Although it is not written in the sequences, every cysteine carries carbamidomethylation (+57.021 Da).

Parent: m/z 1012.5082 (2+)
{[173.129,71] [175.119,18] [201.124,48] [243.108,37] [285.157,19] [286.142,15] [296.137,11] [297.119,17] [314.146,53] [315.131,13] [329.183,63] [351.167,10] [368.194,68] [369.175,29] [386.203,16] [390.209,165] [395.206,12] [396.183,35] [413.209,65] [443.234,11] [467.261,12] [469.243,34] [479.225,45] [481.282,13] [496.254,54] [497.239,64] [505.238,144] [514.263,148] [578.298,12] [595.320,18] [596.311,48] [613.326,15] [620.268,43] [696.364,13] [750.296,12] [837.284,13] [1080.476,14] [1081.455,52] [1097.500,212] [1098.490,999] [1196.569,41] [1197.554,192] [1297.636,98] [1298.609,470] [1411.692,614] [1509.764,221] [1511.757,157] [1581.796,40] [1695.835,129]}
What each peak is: 173.129 a2+; 175.119 y1+; 201.124 b2+; 285.157 internal NAV; 314.146 internal QNA; 329.183 b3+; 390.209 y3+; 496.254 b5-H2O+; 497.239 b5-NH3+; 505.238 y4+; 514.263 b5+; 595.320 b6-H2O+; 596.311 b6-NH3+; 613.326 b6+; 1080.476 y9-NH3+; 1097.500 y9+; 1196.569 y10+; 1509.764 y13+
Peptide call: TVQNAVITVPAYFNDSQR selected as M+1
Conf.: 90%
Backbone bonds with an ion: 9 of 17; Stretches of unproven order: T1-V2, N4-A5, I7-T8, P10-N14, S16-Q17

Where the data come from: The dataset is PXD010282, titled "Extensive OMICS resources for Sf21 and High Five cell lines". Organisms in this study: Spodoptera frugiperda and Trichoplusia ni. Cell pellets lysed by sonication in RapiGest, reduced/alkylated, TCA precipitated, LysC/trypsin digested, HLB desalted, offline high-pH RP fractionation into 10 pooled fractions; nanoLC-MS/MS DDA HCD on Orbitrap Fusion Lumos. Sample conditions: strain: High Five; material: cells; extract: tryptic peptides, high pH reversed-phase prefractionated; method: MaxQuant Andromeda peak list, HCD FTMS. Proteins were cut into peptides with trypsin. These are deconvoluted peaks, so an ion of higher charge, the precursor included, can appear at its 1+ m/z.